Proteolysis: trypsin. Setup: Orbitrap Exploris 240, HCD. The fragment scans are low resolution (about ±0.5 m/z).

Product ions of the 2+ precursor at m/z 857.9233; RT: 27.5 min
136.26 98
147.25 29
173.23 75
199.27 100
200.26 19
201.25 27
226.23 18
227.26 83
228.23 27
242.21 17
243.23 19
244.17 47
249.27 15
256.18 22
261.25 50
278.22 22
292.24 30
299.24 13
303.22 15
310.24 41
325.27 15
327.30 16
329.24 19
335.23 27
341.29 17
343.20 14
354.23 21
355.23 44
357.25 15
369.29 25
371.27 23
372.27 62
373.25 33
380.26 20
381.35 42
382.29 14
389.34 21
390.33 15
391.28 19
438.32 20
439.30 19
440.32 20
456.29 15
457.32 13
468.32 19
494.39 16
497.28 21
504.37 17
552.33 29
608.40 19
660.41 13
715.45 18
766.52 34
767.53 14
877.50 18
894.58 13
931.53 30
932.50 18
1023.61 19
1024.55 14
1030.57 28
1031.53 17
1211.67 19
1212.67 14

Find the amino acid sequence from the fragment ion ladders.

The precursor ion at m/z 857.9233 carries charge 2+, so its neutral mass is 1713.832 Da.

y ions in order from the C-terminus, measured from water plus a proton (19.018):
y1 147.25: +128.23 = K/Q
y2 310.24: +162.99 = Y
y3 381.35: +71.11 = A
y4 494.39: +113.04 = L/I
y5 608.40: +114.01 = N
y7 766.52: +158.12 = a gap (could be A + S, or G + T, in either order)
y8 894.58: +128.06 = K/Q
y9 1023.61: +129.03 = E
y11 1211.67: +188.06 = a gap (could be G + M, or S + T, in either order)
Subtract the last y ion from the whole peptide (MH+): 503.17 = a gap of unknown composition

The b series is read from the N-terminus and starts from a proton (1.007):
b2 227.26: +226.25 = a gap (could be E + P, or L/I + L/I, in either order)
b3 390.33: +163.07 = Y
b4 504.37: +114.04 = N

Result: [226.25]YN[188.06]E(K/Q)[158.12]NLAY(K/Q), incomplete where a mass is shown. L stands for leucine or isoleucine, which have the same mass.

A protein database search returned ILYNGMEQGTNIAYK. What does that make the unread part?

226.25 Da is IL, whose residues add up to 226.168.
188.06 Da is GM, whose residues add up to 188.062.
158.12 Da is GT, whose residues add up to 158.069.
Total: 1713.840 Da calculated, 1713.832 Da from the precursor.

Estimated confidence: near certain
Ions assigned:
m/z 136.26: immonium Y
m/z 147.25: y1
m/z 199.27: a2
m/z 227.26: b2
m/z 292.24: y2-H2O
m/z 310.24: y2
m/z 372.27: b3-H2O
m/z 381.35: y3
m/z 382.29: y3 iso1
m/z 390.33: b3
m/z 494.39: y4
m/z 504.37: b4
m/z 608.40: y5
m/z 766.52: y7
m/z 767.53: y7 iso1
m/z 877.50: y8-NH3
m/z 894.58: y8
m/z 931.53: b8-H2O
m/z 1023.61: y9
m/z 1024.55: y9 iso1
m/z 1211.67: y11
m/z 1212.67: y11 iso1